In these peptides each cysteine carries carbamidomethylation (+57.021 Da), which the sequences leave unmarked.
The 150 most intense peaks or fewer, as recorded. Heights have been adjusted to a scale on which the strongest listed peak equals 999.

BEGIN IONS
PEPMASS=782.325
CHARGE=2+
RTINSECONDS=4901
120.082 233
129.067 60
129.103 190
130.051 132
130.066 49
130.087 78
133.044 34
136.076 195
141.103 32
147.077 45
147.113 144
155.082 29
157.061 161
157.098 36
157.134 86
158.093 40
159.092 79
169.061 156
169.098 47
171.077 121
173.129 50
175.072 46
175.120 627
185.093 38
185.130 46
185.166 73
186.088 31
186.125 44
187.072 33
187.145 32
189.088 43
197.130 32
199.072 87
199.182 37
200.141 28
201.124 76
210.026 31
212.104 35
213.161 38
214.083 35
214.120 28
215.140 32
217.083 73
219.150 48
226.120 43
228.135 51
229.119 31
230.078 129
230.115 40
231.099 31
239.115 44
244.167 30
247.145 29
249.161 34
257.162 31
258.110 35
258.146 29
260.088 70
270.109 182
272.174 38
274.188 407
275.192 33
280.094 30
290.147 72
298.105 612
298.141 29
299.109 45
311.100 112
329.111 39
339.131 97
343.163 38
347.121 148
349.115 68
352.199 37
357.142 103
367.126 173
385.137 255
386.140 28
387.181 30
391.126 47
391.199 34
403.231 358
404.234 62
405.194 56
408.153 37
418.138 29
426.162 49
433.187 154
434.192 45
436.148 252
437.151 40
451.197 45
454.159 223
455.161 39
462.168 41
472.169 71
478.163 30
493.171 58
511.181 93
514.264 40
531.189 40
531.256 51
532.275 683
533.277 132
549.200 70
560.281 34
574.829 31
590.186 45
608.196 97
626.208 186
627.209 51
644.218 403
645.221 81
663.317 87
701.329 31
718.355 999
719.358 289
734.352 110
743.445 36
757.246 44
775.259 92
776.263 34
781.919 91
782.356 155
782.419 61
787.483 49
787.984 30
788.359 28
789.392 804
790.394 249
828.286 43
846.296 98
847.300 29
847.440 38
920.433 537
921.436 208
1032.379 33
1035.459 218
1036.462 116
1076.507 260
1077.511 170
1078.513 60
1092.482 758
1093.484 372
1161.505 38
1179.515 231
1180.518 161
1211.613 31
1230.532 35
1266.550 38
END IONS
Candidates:
#1 [Gln->pyro-Glu]-QGESSGDMAWEEVR, almost certain
PTMs: cyclisation to pyroglutamate on the N-terminus; Monoisotopic mass: 1562.6307 Da; Cleavages seen: 12 of 13; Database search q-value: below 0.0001; From protein: Chondroitin sulfate proteoglycan 4 (CSPG4, Q6UVK1); Residues: 991-1004; Species: Homo sapiens; Measured neutral mass: 1562.635 Da; Residues the ladder does not order: Q1-G2
Peak annotations: 175.120 y(1)+; 274.188 y(2)+; 403.231 y(3)+; 532.275 y(4)+; 718.355 y(5)+; 789.392 y(6)+; 920.433 y(7)+; 1035.459 y(8)+; 1092.482 y(9)+; 1179.515 y(10)+; 1266.550 y(11)+; 169.061 b(2)+; 298.105 b(3)+; 385.137 b(4)+; 472.169 b(5)+; 644.218 b(7)+; 775.259 b(8)+; 846.296 b(9)+; 1032.379 b(10)+; 158.093 y(1)-NH3+; 257.162 y(2)-NH3+; 514.264 y(4)-H2O+; 701.329 y(5)-NH3+; 1161.505 y(10)-H2O+; 280.094 b(3)-H2O+; 367.126 b(4)-H2O+; 454.159 b(5)-H2O+; 511.181 b(6)-H2O+; 626.208 b(7)-H2O+; 757.246 b(8)-H2O+; 828.286 b(9)-H2O+; 270.109 a(3)+; 357.142 a(4)+; 147.077 int(SS-CO); 157.061 int(SS-H2O); 175.072 int(SS); 187.072 int(GE); 189.088 int(ES-CO); 199.072 int(ES-H2O); 201.124 int(EV-CO); 217.083 int(ES); 229.119 int(EV); 260.088 int(SGD); 347.121 int(SSGD); 159.092 W immonium; 275.192 y(2)+ iso1; 299.109 b(3)+ iso1; 386.140 b(4)+ iso1; 404.234 y(3)+ iso1; 455.161 b(5)-H2O+ iso1; 533.277 y(4)+ iso1; 627.209 b(7)-H2O+ iso1; 645.221 b(7)+ iso1; 719.358 y(5)+ iso1; 776.263 b(8)+ iso1; 790.394 y(6)+ iso1; 847.300 b(9)+ iso1; 921.436 y(7)+ iso1; 1036.462 y(8)+ iso1; 1093.484 y(9)+ iso1; 1180.518 y(10)+ iso1

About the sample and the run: Source species: Homo sapiens. Sample conditions: strain: A375 melanoma cell line; material: cells; extract: streptavidin enrichment of biotinylated proteins. The proteins were cleaved with trypsin. The peptide ions were fragmented by HCD; the mass spectrometer was Q Exactive.